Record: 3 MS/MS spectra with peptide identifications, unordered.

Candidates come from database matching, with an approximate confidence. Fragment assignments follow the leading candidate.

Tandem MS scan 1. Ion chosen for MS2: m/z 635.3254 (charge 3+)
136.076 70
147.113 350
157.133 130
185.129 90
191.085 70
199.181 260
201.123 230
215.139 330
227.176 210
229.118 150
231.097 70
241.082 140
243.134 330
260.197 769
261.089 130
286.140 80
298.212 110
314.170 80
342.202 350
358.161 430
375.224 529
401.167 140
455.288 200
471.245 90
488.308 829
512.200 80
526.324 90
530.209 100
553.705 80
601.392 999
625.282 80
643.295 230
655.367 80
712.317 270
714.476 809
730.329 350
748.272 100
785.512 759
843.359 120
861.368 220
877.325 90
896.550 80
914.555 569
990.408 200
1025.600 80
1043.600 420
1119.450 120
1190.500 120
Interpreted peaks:
y1 147.113
y2 260.197
y3 375.224
y4 488.308
y5 601.392
y6 714.476
y7 785.512
y8 914.555
y9 1043.600
b2 243.134
b3 358.161
b4 471.245
b6 643.295
b7 730.329
b8 861.368
b9 990.408
b10 1119.450
y8-H2O 896.550
b6-H2O 625.282
b7-H2O 712.317
b8-H2O 843.359
a2 215.139
int(AL-CO) 157.133
int(AL) 185.129
int(LI-CO) 199.181
int(DL-CO) 201.123
int(LI) 227.176
int(DL) 229.118
int(ME) 261.089
int(DLG) 286.140
int(ALI) 298.212
int(EAL) 314.170
int(ILD) 342.202
int(DLGD) 401.167
int(LILD) 455.288
Best match: IEDLGDSMEEALILDIK - almost certain, 99%
PTMs: none; Theoretical neutral mass: 1902.9496 Da; Explained intensity: 90%; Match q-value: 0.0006; Neutral mass: 1902.954 Da; Order not fixed by the main ion series: I1-E2, G5-D6

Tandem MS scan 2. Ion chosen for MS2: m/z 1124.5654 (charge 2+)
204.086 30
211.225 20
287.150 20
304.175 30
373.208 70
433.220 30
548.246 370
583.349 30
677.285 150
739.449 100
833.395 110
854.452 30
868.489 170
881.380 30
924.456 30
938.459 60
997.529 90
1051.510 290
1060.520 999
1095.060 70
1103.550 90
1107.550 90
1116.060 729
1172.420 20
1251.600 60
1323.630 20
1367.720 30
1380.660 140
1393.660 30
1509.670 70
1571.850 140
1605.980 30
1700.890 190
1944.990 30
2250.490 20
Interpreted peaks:
y3 373.208
y5 583.349
y6 739.449
y7 868.489
y8 997.529
y13 1571.850
y14 1700.890
y16 1944.990
b2 304.175
b3 433.220
b4 548.246
b5 677.285
b7 881.380
b10 1251.600
b11 1380.660
b12 1509.670
b13++ 833.395
b15++ 938.459
b17++ 1051.510
b2-NH3 287.150
precursor-NH3++ 1116.060
Best match: FREDEGFIKEEERPLPEK - almost certain, 99%
PTMs: none; Theoretical neutral mass: 2247.1172 Da; Explained intensity: 66%; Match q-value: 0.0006; Neutral mass: 2247.116 Da; Order not fixed by the main ion series: F1-R2, G6-F7, I8-E10, P14-L15, P16-E17

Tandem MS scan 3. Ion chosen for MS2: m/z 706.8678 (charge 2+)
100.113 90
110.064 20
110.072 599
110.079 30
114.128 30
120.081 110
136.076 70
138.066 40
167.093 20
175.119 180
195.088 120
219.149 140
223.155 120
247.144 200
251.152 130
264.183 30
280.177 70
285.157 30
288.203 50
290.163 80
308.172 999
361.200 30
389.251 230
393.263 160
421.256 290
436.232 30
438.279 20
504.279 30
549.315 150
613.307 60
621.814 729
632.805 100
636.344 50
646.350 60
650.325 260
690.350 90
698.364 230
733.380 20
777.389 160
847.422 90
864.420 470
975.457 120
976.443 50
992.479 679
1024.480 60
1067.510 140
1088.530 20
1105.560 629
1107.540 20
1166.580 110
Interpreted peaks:
y1 175.119
y2 288.203
y3 389.251
y4 504.279
y5 690.350
y6 777.389
y7 864.420
y8 992.479
y9 1105.560
y10++ 621.814
y11++ 650.325
b3 308.172
b4 421.256
b5 549.315
b6 636.344
b9 1024.480
y8-NH3 975.457
y9-NH3 1088.530
y10-NH3++ 613.307
b3-H2O 290.163
a3 280.177
a4 393.263
int(GH-CO) 167.093
int(GH) 195.088
int(HL-CO) 223.155
int(HL) 251.152
int(GHLQ) 436.232
Imm-H 110.072
Best match: LGHLQSSWDTLR - almost certain, 99%
PTMs: none; Theoretical neutral mass: 1411.7208 Da; Explained intensity: 80%; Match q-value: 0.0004; Neutral mass: 1411.721 Da; Order not fixed by the main ion series: none

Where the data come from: The specimen is from Mus musculus. The protease used was trypsin. Tandem mass spectra were obtained on Q Exactive.